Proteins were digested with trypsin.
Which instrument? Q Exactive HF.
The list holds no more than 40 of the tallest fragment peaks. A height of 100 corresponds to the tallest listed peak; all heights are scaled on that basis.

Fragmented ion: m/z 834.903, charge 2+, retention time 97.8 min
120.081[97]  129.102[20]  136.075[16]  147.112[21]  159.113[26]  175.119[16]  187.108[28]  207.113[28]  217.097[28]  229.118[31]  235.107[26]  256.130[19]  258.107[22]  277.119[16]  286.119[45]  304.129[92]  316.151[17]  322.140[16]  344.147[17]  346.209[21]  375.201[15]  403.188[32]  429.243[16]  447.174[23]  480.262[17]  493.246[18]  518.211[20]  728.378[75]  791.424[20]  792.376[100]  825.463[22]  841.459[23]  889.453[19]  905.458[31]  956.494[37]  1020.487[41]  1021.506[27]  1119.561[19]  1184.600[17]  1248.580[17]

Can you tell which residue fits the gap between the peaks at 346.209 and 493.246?
Gap: 147.037 | Match: methionine (M) with oxidation | Residue mass: 147.035

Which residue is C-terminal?
K (lysine).

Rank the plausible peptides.
FSSVEVDLPAMM[+15.9949]AQK
Confidence in the match: 0.95

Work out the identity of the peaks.
120.081 is Imm-F, 129.102 is y(1)-H2O, 147.112 is y(1), 159.113 is internal SV-CO, 187.108 is internal SV, 207.113 is a(2), 217.097 is b(2)-H2O, 229.118 is internal VE, 235.107 is b(2), 304.129 is b(3)-H2O, 316.151 is internal SVE, 322.140 is b(3), 344.147 is internal EVD, 346.209 is y(3), 429.243 is y(4)-CH4SO, 447.174 is internal PAMM[+15.9949], 493.246 is y(4), 518.211 is internal PAMM[+15.9949]A, 728.378 is y(7)-CH4SO, 792.376 is y(7), 841.459 is y(8)-CH4SO, 905.458 is y(8), 1020.487 is y(9), 1119.561 is y(10), 1184.600 is y(11)-CH4SO

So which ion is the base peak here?
For m/z 792.376, the assignment is y(7): the last 7 residues (PAMMAQK), charge 1+.

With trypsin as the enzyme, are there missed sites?
It has none.